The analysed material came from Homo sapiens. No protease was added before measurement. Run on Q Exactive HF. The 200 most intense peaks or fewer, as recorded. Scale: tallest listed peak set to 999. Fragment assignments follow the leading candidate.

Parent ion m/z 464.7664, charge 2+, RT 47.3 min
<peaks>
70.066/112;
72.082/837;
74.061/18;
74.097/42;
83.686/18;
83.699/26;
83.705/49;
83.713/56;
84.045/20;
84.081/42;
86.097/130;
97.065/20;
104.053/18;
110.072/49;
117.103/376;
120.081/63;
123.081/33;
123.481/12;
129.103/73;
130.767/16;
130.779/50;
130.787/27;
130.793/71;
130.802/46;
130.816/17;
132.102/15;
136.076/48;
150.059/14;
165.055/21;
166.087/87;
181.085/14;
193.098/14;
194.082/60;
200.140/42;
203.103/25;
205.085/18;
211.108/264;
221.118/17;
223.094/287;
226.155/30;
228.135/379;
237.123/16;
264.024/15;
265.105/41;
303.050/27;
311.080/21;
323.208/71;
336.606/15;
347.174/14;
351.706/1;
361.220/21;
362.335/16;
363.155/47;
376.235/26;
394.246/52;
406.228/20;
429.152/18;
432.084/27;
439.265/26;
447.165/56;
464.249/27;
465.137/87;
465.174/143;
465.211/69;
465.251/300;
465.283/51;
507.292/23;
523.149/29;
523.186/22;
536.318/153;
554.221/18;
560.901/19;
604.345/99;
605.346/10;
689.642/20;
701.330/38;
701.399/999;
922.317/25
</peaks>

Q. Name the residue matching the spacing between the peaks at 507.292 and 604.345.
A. Between the peaks lies a gap of 97.053, matching proline (P), for which the residue mass is 97.053.

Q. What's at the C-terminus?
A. F, phenylalanine.

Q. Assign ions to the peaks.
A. 166.087 y_1 +F | 237.123 y_2 +A | 507.292 y_5 +KAA | 604.345 y_6 +P | 701.399 y_7 +P | 228.135 b_2 +VQ | 211.108 b_2-NH3 | 200.140 a_2 | 226.155 internal PK | 323.208 internal PPK | 394.246 internal PPKA | 439.265 internal PKAAA | 465.283 internal PPKAA | 536.318 internal PPKAAA | 70.066 immonium P | 72.082 immonium V | 84.045 immonium Q-NH3 | 84.081 immonium K-NH3 | 120.081 immonium F | 605.346 y_6 isotope

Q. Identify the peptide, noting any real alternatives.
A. VQPPKAAAF
Posterior probability: 99%

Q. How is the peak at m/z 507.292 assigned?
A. It is y_5 at m/z 507.292: the last 5 residues (KAAAF), charge 1+.

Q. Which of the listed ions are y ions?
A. y1, y2, y5, y6 and y7.